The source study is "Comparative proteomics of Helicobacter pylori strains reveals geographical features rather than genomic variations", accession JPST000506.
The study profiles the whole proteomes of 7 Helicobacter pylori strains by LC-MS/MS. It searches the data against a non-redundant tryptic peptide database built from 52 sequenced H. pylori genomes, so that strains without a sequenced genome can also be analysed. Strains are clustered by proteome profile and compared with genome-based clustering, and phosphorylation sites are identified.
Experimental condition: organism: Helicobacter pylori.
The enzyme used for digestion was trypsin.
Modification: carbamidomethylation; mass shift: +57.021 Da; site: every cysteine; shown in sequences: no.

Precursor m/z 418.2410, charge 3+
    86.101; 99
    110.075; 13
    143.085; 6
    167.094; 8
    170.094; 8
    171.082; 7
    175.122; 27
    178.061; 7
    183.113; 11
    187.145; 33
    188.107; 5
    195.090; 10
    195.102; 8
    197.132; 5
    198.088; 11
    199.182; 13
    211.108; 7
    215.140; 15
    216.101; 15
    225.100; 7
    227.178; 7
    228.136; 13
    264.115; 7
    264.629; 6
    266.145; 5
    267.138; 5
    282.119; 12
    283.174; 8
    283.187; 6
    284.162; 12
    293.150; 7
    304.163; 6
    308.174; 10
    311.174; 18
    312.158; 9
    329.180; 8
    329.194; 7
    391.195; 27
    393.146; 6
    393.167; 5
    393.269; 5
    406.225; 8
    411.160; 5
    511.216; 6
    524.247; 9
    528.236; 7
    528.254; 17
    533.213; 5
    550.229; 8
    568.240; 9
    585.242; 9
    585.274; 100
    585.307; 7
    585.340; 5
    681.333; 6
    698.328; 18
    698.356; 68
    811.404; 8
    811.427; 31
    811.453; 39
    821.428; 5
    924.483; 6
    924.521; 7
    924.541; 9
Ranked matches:
  INTLLIGHSER (confident)
Theoretical neutral mass: 1251.6935 Da; Explained intensity: 52%; Bonds covered: 9 of 10; Source protein: Triosephosphate isomerase (tpiA, A0ABD7CBL9); Taxon: Helicobacter pylori; Precursor neutral mass: 1251.701 Da; Order taken from the database: I1-N2
Identified fragments: 175.122 (y1), 187.145 (TL-CO internal), 211.108 (b2-NH3), 215.140 (TL internal), 225.100 (HS internal), 228.136 (b2), 264.629 (y4++), 282.119 (GHS internal), 304.163 (y2), 308.174 (IGH internal), 311.174 (b3-H2O), 312.158 (b3-NH3), 329.180 (b3), 391.195 (y3), 406.225 (y7++), 411.160 (GHSE internal), 511.216 (y4-NH3), 528.254 (y4), 568.240 (y5-NH3), 585.274 (y5), 681.333 (y6-NH3), 698.356 (y6), 811.453 (y7), 924.521 (y8)